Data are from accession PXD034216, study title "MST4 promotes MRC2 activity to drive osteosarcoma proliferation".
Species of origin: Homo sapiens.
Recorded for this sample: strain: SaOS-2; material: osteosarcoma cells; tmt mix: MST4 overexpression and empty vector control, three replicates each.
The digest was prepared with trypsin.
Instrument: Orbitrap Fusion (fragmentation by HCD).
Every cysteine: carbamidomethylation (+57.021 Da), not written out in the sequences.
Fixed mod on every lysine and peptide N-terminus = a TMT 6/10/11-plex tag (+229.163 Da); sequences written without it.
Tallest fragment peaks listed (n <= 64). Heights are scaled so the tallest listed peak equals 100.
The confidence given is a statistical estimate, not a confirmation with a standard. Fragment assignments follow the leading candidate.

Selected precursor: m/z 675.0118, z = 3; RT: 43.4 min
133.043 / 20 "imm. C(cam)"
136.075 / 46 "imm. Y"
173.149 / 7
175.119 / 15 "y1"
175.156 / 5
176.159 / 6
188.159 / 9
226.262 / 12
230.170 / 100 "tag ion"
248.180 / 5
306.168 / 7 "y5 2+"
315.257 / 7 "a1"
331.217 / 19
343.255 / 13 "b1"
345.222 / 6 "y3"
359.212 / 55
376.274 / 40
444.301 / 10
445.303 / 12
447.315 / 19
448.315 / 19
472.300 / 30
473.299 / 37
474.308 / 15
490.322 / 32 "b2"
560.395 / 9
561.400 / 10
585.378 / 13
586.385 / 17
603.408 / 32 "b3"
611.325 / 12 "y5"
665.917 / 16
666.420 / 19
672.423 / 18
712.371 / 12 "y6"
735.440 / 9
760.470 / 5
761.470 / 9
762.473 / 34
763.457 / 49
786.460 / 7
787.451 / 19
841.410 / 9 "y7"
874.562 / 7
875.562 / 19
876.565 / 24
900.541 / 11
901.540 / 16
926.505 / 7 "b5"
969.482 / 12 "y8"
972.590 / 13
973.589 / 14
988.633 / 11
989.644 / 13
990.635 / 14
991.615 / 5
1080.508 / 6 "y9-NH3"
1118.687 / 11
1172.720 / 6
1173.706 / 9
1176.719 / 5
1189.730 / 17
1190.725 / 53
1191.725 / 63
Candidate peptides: {"LFLCYQQETHEVAR": "near certain"}
Mods: only the fixed ones; Theoretical neutral mass: 2022.0196 Da; Precursor error: -3.0 ppm; Intensity explained: 29%; Bonds covered: 10 of 13; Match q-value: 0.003; Protein match: 3'-5' exoribonuclease HELZ2 (HELZ2, Q9BYK8); Position in protein: 967-980; Organism: Homo sapiens